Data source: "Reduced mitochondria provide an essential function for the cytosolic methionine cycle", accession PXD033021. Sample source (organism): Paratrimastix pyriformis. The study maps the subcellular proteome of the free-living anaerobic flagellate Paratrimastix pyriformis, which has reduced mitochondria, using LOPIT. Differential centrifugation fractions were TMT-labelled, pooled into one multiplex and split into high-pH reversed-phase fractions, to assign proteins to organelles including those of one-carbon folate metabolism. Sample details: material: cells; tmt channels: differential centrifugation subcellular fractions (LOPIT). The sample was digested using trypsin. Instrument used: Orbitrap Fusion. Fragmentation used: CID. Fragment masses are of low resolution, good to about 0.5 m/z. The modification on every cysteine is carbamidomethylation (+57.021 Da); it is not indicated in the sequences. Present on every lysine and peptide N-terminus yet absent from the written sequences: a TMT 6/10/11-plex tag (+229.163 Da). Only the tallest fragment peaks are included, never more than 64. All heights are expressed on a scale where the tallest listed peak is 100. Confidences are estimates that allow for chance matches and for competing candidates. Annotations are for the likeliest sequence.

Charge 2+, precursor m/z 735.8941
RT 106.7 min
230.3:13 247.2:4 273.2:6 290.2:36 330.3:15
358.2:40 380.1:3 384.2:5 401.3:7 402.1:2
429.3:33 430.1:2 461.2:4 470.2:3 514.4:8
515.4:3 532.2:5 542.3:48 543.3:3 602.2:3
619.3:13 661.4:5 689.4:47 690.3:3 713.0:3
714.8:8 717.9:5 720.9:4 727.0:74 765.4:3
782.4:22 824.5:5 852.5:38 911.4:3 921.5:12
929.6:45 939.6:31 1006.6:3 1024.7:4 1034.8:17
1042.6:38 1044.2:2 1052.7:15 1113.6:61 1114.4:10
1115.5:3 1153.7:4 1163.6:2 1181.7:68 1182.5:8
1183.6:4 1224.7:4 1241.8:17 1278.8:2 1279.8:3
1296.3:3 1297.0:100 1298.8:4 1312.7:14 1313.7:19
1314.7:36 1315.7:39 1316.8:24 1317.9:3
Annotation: 727.0 -> parent-18^2, 1181.7 -> b8, 1113.6 -> y9, 542.3 -> b3, 689.4 -> b4, 929.6 -> y7, 358.2 -> b1, 852.5 -> b5, 1042.6 -> y8, 290.2 -> y2, 429.3 -> b2, 939.6 -> b6, 782.4 -> y6, 1052.7 -> b7, 330.3 -> a1, 619.3 -> y5, 921.5 -> b6-18, 273.2 -> y2-17, 661.4 -> a4, 824.5 -> a5, 532.2 -> y4, 1153.7 -> a8, 690.3 -> b4 iso1, 1279.8 -> b9-17, 543.3 -> b3 iso1, 765.4 -> y6-17, 911.4 -> y7-18, 430.1 -> b2 iso1, 1278.8 -> b9-18, 1163.6 -> b8-18
Plausible peptides:
1. QALFYSLEDR, confident
Calculated monoisotopic mass: 1469.7717 Da | Bonds covered: 8 of 9 | Neutral mass: 1469.774 Da | Order not fixed by the main ion series: D9-R10